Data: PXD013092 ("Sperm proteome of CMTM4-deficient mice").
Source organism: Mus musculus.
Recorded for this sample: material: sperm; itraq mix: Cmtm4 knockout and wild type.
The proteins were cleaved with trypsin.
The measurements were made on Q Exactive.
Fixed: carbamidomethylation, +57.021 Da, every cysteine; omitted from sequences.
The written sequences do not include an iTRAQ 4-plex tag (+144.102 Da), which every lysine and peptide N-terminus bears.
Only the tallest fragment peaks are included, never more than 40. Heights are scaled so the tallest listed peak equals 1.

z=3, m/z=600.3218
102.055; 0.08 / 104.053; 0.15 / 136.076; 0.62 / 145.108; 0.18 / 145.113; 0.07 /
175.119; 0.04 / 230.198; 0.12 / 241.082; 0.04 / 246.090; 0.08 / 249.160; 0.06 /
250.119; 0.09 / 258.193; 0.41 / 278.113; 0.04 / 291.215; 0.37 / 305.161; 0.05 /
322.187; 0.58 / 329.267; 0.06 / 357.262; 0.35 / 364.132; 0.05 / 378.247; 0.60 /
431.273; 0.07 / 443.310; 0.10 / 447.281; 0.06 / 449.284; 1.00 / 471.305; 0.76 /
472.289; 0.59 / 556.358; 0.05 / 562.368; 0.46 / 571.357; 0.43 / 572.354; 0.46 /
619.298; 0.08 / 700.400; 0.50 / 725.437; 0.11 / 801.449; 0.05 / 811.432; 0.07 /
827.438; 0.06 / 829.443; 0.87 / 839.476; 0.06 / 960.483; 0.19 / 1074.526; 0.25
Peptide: LVDVEEMNYLASK
Confidence: 0.99
Other contenders: none
Molecular formula: C74[13C]6H131N17[15N]2O25S
Error: +0.5 ppm
Intensity explained: 76%
Bond coverage: 12 of 12
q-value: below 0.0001
Source protein: Long-chain-fatty-acid--CoA ligase 1 (Acsl1, P41216)
Taxon: Mus musculus
Order taken from the database: none
Matched peaks: y3 = 449.284; b6 = 829.443; Imm-Y = 136.076; y2 = 378.247; b3 = 472.289; b5 = 700.400; y4 = 562.368; b4 = 571.357; b1 = 258.193; y1 = 291.215; b2 = 357.262; b8 = 1074.526; b7 = 960.483; tag ion = 145.108; Imm-M = 104.053; a1 = 230.198; y5 = 725.437; int. NY-CO = 250.119; Imm-E = 102.055; int. MN = 246.090; y3-H2O = 431.273; b6-H2O = 811.432; a2 = 329.267; y6 = 839.476; a6 = 801.449; int. NY = 278.113